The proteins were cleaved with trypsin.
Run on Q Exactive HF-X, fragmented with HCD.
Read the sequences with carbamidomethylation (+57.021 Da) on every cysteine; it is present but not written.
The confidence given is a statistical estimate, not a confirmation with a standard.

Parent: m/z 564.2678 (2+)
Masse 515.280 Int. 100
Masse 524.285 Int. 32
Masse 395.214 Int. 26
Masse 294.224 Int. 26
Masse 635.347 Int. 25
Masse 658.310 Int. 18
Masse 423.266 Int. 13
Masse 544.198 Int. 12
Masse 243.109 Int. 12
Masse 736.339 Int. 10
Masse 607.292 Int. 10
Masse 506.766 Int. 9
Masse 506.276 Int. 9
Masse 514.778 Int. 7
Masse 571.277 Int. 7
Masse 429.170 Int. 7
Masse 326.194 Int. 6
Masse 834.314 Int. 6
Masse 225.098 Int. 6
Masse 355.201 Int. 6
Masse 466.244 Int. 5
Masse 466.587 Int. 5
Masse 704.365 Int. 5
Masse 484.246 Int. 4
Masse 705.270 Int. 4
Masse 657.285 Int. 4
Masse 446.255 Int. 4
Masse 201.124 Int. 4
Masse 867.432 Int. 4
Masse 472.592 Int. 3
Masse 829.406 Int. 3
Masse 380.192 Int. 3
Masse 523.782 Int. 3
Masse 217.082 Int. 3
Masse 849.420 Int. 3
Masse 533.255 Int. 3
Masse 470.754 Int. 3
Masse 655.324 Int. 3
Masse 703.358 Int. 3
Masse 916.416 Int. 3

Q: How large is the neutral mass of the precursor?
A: M = (m/z − 1.00728) × 2 = 1126.521 Da.

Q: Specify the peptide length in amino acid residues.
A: It has 8 residues.

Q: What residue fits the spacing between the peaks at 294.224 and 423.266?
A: Gap of 129.042 observed, consistent with residue mass 129.043 for glutamate (E).

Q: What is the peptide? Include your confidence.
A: R[+6.0201]YS[+79.9663]PDELR[+6.0201]
Posterior probability: 99%

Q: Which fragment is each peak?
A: 515.280: parent-H3PO4++, 395.214: b3-H3PO4, 294.224: y2, 635.347: y5, 423.266: y3, 736.339: b6-H3PO4, 607.292: b5-H3PO4, 326.194: b2, 834.314: b6, 704.365: y6-H3PO4, 705.270: b5, 867.432: y7-H3PO4, 849.420: b7-H3PO4

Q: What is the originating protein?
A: PHD finger protein 10 (PHF10, Q8WUB8), residues 268 to 275.

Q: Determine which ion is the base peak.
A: m/z 515.280: parent-H3PO4++, the whole peptide after loss of phosphoric acid.